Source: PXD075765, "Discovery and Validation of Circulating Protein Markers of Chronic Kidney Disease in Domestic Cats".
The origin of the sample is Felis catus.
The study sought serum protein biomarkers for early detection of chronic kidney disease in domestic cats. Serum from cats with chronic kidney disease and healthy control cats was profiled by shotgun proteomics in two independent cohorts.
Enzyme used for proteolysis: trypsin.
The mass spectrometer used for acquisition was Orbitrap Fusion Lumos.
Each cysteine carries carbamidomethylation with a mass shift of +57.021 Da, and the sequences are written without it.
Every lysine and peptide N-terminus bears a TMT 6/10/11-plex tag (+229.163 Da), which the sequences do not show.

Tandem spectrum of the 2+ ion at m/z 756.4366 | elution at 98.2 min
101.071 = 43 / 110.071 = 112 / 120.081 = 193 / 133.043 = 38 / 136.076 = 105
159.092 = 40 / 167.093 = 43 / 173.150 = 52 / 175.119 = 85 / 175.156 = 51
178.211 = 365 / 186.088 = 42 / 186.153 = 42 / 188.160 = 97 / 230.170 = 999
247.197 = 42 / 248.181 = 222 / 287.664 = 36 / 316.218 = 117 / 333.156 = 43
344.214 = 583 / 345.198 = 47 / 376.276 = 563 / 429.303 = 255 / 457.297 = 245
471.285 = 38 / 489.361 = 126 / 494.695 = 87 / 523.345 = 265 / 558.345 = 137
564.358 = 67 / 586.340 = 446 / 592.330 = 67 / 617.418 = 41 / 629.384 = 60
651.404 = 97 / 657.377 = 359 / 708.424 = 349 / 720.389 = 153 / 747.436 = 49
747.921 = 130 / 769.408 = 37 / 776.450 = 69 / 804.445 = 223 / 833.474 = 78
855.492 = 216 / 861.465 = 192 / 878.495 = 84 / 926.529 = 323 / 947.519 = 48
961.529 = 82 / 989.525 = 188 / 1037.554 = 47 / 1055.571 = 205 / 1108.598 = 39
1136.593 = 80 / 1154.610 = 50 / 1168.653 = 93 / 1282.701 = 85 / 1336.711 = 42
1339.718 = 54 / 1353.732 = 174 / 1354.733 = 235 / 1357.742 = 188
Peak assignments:
| m/z | ion |
|---|---|
| 376.276 | y1 |
| 523.345 | y2 |
| 651.404 | y3 |
| 708.424 | y4 |
| 855.492 | y5 |
| 926.529 | y6 |
| 1055.571 | y7 |
| 1168.653 | y8 |
| 344.214 | b1 |
| 457.297 | b2 |
| 586.340 | b3 |
| 657.377 | b4 |
| 804.445 | b5 |
| 861.465 | b6 |
| 989.525 | b7 |
| 1136.593 | b8 |
| 1037.554 | y7-18 |
| 316.218 | a1 |
| 429.303 | a2 |
| 558.345 | a3 |
| 629.384 | a4 |
| 776.450 | a5 |
| 833.474 | a6 |
| 961.529 | a7 |
| 1108.598 | a8 |
| 747.436 | p-18(2+) |
| 747.921 | p-17(2+) |
| 186.088 | GQ internal |
| 333.156 | FGQ internal |
| 101.071 | Imm-Q |
| 120.081 | Imm-F |
| 230.170 | intact tag |
Peptide call: NIEAFGQFK, probability 99%
PTMs: only the fixed ones | Calculated mass: 1510.8550 Da | Error: +2.4 ppm | Share of listed intensity explained: 70% | Cleavages seen: 8 of 8 | Protein's organism: Felis catus